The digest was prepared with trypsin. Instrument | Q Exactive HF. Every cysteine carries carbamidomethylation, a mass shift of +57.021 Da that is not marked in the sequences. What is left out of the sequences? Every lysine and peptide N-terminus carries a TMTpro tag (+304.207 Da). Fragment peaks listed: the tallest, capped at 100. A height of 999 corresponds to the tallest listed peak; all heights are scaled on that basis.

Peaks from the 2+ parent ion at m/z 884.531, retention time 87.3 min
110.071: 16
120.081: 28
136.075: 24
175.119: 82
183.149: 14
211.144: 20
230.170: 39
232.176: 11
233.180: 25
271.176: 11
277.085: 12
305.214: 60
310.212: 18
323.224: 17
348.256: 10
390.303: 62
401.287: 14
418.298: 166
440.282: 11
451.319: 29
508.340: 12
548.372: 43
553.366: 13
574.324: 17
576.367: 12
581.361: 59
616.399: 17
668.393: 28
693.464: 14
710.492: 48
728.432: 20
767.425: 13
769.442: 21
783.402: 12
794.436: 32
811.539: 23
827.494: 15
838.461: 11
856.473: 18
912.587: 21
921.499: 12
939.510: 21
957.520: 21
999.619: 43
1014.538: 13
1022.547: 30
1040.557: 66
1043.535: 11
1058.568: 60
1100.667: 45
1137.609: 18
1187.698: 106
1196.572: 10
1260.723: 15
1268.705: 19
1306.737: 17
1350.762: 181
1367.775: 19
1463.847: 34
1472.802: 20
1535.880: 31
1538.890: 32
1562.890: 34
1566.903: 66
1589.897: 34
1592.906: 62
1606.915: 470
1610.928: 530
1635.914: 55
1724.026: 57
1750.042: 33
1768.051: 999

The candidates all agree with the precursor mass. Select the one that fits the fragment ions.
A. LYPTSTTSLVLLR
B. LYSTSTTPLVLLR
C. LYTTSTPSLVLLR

Result: B, LYSTSTTPLVLLR.

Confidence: 99%
Fragment annotation:
175.119  y1
401.287  y3
710.492  y6
811.539  y7
912.587  y8
999.619  y9
1100.667  y10
1187.698  y11
1350.762  y12
418.298  b1
581.361  b2
668.393  b3
769.442  b4
856.473  b5
957.520  b6
1058.568  b7
1268.705  b9
1367.775  b10
271.176  y2-NH3
693.464  y6-NH3
838.461  b5-H2O
939.510  b6-H2O
1040.557  b7-H2O
1137.609  b8-H2O
390.303  a1
553.366  a2
1768.051  p
310.212  int(PLV)
136.075  imm Y
305.214  cleaved tag